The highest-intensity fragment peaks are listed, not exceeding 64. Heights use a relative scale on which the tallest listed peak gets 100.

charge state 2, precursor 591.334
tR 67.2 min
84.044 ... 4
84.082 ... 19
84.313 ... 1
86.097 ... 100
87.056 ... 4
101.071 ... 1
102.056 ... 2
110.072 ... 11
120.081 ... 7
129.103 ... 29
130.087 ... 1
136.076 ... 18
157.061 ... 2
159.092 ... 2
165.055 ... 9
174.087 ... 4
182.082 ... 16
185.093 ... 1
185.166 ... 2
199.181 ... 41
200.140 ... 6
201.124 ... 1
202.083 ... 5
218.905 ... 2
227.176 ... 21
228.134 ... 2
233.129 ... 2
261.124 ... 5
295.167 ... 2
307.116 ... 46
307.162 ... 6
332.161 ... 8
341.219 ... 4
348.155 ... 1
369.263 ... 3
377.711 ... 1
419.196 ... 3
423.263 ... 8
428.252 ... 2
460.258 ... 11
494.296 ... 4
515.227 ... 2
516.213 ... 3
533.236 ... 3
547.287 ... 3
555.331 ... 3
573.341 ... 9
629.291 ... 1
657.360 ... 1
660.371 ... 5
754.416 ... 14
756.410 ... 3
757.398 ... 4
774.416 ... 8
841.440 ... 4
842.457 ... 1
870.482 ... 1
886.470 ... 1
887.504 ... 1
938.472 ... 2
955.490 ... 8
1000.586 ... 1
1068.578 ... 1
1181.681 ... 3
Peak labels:
- y1, 182.082
- y2, 295.167
- y3, 423.263
- y4, 494.296
- y5, 657.360
- y6, 754.416
- y6(2+), 377.711
- y7, 841.440
- y8, 955.490
- y9, 1068.578
- b2, 227.176
- b3, 341.219
- b4, 428.252
- b8, 887.504
- b9, 1000.586
- y8-NH3, 938.472
- b8-NH3, 870.482
- a2, 199.181
- internal NS-CO, 174.087
- internal SP, 185.093
- internal AK, 200.140
- internal NS, 202.083
- internal LN, 228.134
- internal PY-CO, 233.129
- internal PY, 261.124
- internal PYA, 332.161
- internal SPY, 348.155
- internal SPYA, 419.196
- internal PYAK, 460.258
- internal PYAKL, 573.341
- Imm-K-NH3, 84.082
- Imm-L/I, 86.097
- Imm-N, 87.056
- Imm-Y, 136.076
Match: ILNSPYAKLY, probability 99%
Modified residues: none | Chemical formula: C57H88N12O15 | Calculated mass: 1180.6492 Da | Matched intensity: 66% | Bond coverage: 9 of 9 | Measured neutral mass: 1180.653 Da | Residues the ladder does not order: none

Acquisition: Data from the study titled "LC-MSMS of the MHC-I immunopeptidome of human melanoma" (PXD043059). The origin of the sample is Homo sapiens. Conditions of this sample: extract: MHC class I immunoprecipitated peptides. The peptides went into the measurement without being digested by a protease. Acquired on orbitrap.